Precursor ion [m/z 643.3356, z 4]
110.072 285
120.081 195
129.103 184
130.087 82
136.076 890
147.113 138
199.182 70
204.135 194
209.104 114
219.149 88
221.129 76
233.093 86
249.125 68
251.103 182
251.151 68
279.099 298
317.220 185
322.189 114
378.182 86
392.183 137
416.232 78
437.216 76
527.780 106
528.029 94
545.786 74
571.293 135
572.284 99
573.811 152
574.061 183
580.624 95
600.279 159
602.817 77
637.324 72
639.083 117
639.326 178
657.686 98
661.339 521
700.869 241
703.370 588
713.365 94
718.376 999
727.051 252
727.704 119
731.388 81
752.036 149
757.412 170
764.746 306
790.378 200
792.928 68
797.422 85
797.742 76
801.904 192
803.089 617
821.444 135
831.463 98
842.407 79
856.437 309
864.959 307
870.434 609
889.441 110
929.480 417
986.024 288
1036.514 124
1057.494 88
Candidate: YDLAHIESGAIFREHIGGGTELGK, probability 0.99
Modified residues: none | Formula: C114H176N32O36 | Mass error: +8.1 ppm | Explained intensity: 80% | Protein match: Adenylate kinase (adk, Q72AR0) | Location: 24-47 | Taxon: Nitratidesulfovibrio vulgaris | Neutral mass: 2569.313 Da | Residues whose order the peaks leave open: F12-E14, G18-E21
What each peak is:
| m/z | ion |
|---|---|
| 147.113 | y(1) |
| 204.135 | y(2) |
| 317.220 | y(3) |
| 718.376 | y(8) |
| 831.463 | y(9) |
| 416.232 | y(9)++ |
| 700.869 | y(13)++ |
| 757.412 | y(14)++ |
| 792.928 | y(15)++ |
| 821.444 | y(16)++ |
| 864.959 | y(17)++ |
| 929.480 | y(18)++ |
| 986.024 | y(19)++ |
| 657.686 | y(19)+++ |
| 703.370 | y(20)+++ |
| 727.051 | y(21)+++ |
| 764.746 | y(22)+++ |
| 573.811 | y(22)++++ |
| 803.089 | y(23)+++ |
| 279.099 | b(2) |
| 392.183 | b(3) |
| 600.279 | b(5) |
| 713.365 | b(6) |
| 842.407 | b(7) |
| 1057.494 | b(10) |
| 801.904 | b(14)++ |
| 870.434 | b(15)++ |
| 580.624 | b(15)+++ |
| 637.324 | b(17)+++ |
| 752.036 | b(21)+++ |
| 129.103 | y(1)-H2O |
| 130.087 | y(1)-NH3 |
| 856.437 | y(17)-NH3++ |
| 251.103 | a(2) |
| 572.284 | a(5) |
| 209.104 | internal AH |
| 251.151 | internal HI |
| 322.189 | internal LAH |
| 437.216 | internal DLAH |
| 110.072 | Imm-H |
| 120.081 | Imm-F |
| 136.076 | Imm-Y |
| 574.061 | y(22)++++ isotope |

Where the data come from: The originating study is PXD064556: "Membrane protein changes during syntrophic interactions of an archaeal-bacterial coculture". Species in the dataset: Nitratidesulfovibrio vulgaris str. Hildenborough and Methanococcus maripaludis S2. The sample was digested using trypsin. Fragmentation was carried out by HCD, with Orbitrap Exploris 480 as the instrument.